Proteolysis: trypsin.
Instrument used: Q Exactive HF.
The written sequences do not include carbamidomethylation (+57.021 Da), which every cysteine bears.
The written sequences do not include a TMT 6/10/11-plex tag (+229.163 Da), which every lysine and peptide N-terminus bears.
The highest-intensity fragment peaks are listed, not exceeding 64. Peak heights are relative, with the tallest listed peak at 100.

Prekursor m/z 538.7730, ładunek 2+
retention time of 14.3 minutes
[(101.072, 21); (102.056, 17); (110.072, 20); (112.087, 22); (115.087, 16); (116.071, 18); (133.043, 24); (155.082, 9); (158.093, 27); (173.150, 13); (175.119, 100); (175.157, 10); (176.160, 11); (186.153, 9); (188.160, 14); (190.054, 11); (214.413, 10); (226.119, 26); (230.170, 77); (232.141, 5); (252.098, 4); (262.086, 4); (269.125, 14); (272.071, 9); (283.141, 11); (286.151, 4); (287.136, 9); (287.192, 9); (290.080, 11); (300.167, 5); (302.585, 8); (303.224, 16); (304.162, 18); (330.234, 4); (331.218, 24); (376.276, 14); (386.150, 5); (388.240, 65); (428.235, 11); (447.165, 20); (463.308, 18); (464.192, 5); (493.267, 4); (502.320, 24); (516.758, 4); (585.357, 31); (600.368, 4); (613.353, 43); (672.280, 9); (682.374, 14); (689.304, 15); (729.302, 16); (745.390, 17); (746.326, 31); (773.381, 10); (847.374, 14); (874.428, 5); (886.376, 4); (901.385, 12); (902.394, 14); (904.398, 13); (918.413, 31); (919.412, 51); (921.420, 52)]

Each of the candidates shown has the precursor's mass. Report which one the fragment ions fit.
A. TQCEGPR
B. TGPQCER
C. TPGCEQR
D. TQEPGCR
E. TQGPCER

Candidate B: TGPQCER.

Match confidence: 95%
Interpreted peaks:
175.12,y1
230.17,tag ion
388.24,b2
613.35,b4
746.33,y6
585.36,a4
158.09,y1-NH3
133.04,Imm-C(cam)
331.22,b1
112.09,Imm-R-NH3
101.07,Imm-Q
447.17,y3-NH3
304.16,y2
745.39,a5
102.06,Imm-E
729.30,y6-NH3
303.22,a1
689.30,y5
283.14,internal GPQ
773.38,b5
287.14,y2-NH3
672.28,y5-NH3
386.15,internal PQC
464.19,y3
286.15,y2-H2O